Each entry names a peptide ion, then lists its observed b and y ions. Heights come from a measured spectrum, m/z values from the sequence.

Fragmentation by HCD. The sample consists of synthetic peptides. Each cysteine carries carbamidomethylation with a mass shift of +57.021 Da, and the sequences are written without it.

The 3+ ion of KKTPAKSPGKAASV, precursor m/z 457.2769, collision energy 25
118.086	16	y1
129.102	40	b2^2
205.118	12	y2
257.197	5	b2
315.184	51	y7^2
327.719	31	b6^2
358.245	4	b3
358.701	36	y8^2
371.235	47	b7^2
422.748	4	y9^2
506.793	11	y11^2
526.335	8	b5
532.309	9	y6
547.838	4	b11^2
557.317	32	y12^2
583.356	7	b12^2
621.364	26	y13^2
626.872	15	b13^2
629.362	100	y7
654.430	24	b6
716.394	23	y8

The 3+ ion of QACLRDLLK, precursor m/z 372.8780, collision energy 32
147.113	100	y1
187.144	1	y3^2
200.103	7	b2
260.197	27	y2
315.163	3	b5^2
322.708	16	y5^2
372.677	1	b6^2
373.281	21	y3
379.250	27	y6^2
429.219	4	b7^2
459.266	25	y7^2
485.761	9	b8^2
488.308	4	y4
494.784	8	y8^2
644.409	3	y5
757.493	2	y6
917.524	1	y7
970.514	2	b8

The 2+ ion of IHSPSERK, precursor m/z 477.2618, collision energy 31
147.113	49	y1
251.150	63	b2
303.214	3	y2
338.182	18	b3
404.209	8	b7^2
432.257	2	y3
616.341	44	y5
703.373	100	y6

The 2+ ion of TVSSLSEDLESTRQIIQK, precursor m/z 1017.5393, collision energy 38
147.113	18	y1
201.123	100	b2
275.171	17	y2
288.155	27	b3
375.187	13	b4
388.255	20	y3
785.499	6	y6
886.547	11	y7
973.579	39	y8
1102.621	28	y9
1215.706	39	y10
1330.733	32	y11
1459.775	16	y12
1546.807	35	y13
1833.955	4	y16

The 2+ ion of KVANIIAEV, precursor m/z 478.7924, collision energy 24
118.086	52	y1
228.171	1	b2
247.129	20	y2
263.671	1	b5^2
299.208	3	b3
318.166	19	y3
320.213	24	b6^2
355.732	22	b7^2
413.251	5	b4
420.253	9	b8^2
431.250	5	y4
526.335	41	b5
544.334	1	y5
639.419	74	b6
658.377	1	y6
710.456	90	b7
839.499	100	b8

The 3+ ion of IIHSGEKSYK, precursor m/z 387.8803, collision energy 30
147.113	50	y1
310.176	13	y2
364.234	5	b3
397.208	21	y3
399.703	13	y7^2
468.233	100	y8^2
524.775	18	y9^2
711.367	17	y6
798.399	64	y7

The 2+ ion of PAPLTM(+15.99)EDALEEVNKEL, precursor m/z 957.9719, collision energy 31
169.097	31	b2
266.150	12	b3
379.234	17	b4
389.239	29	y3
480.282	10	b5
503.282	32	y4
602.351	15	y5
627.317	5	b6
731.393	18	y6
756.360	8	b7
768.859	2	y13^2
825.401	2	y14^2
860.436	20	y7
871.387	9	b8
873.927	100	y15^2
892.425	18	b16^2
909.445	9	y16^2
942.424	11	b9
973.520	8	y8
1044.557	10	y9
1055.508	12	b10
1159.584	7	y10
1184.550	10	b11
1288.627	8	y11
1313.593	11	b12
1412.661	8	b13
1435.662	4	y12
1526.704	2	b14
1536.710	8	y13
1746.847	2	y15

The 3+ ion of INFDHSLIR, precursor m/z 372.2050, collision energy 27
175.119	27	y1
201.147	1	y3^2
228.134	8	b2
244.663	1	y4^2
288.203	14	y2
313.193	62	y5^2
314.148	1	b5^2
370.706	36	y6^2
375.203	1	b3
401.287	18	y3
444.240	64	y7^2
470.748	1	b8^2
488.319	72	y4
490.230	1	b4
501.262	100	y8^2
625.378	49	y5
627.289	1	b5
714.321	2	b6
740.405	45	y6
827.405	2	b7
887.473	2	y7

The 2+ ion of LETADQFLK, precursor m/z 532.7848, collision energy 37
147.113	100	y1
243.134	63	b2
260.197	38	y2
407.265	17	y3
535.324	19	y4
650.351	20	y5
721.388	21	y6
822.436	59	y7
951.478	26	y8

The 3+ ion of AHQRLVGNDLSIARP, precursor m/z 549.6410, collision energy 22
116.071	7	y1
209.103	46	b2
228.650	2	y4^2
247.135	2	b4^2
272.166	5	y5^2
272.172	5	y2
303.677	8	b5^2
328.708	3	y6^2
337.162	5	b3
343.209	17	y3
353.211	41	b6^2
381.722	5	b7^2
438.744	15	b8^2
456.293	19	y4
493.263	1	b4
496.257	100	b9^2
521.288	3	y10^2
543.325	87	y5
552.799	85	b10^2
596.315	28	b11^2
606.347	3	b5
652.857	3	b12^2
655.881	10	y12^2
656.409	20	y6
688.376	2	b13^2
705.415	4	b6
719.910	77	y13^2
766.426	9	b14^2
771.436	5	y7
885.479	2	y8
942.500	12	y9
991.507	5	b9
1104.591	1	b10